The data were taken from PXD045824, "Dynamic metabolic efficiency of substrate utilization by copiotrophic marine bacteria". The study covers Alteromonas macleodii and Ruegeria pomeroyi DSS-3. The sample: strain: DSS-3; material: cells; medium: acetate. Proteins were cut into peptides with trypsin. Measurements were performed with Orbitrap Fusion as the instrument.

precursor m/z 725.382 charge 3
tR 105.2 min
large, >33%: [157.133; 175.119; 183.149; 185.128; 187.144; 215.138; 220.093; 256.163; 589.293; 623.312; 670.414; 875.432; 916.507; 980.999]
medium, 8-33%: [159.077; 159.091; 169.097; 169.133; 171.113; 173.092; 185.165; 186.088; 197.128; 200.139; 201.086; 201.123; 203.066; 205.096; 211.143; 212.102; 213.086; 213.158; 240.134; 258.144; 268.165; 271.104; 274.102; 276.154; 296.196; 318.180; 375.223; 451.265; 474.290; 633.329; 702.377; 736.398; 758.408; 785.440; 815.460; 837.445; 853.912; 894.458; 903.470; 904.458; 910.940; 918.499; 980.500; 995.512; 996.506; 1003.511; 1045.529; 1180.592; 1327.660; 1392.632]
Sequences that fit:
#1 TIPLGVEHFGQTGTIGDLYR - very high, 99%
Modifications: none
Molecular formula: C98H152N26O30
Theoretical neutral mass: 2173.1168 Da
Explained intensity: 34%
Cleavages seen: 11 of 19
Protein match: Pyruvate dehydrogenase E1 component (SPOA0319, Q5LKR2)
Protein's organism: Ruegeria pomeroyi
Precursor neutral mass: 2173.124 Da
Stretches of unproven order: T1-I2, P3-L4, G5-H8, G10-Q11, G16-D17, L18-Y19
Ions assigned: {"y1+": 175.119, "y3+": 451.265, "y5+": 623.312, "y6+": 736.398, "y7+": 837.445, "y8+": 894.458, "y9+": 995.512, "y11+": 1180.592, "y12+": 1327.660, "y16++": 875.432, "y18++": 980.500, "b2+": 215.138, "b2-H2O+": 197.128, "b17-NH3++": 853.912, "a2+": 187.144, "int(PLG)": 268.165, "int(PLGVEH)": 633.329, "y18++ isotope": 980.999}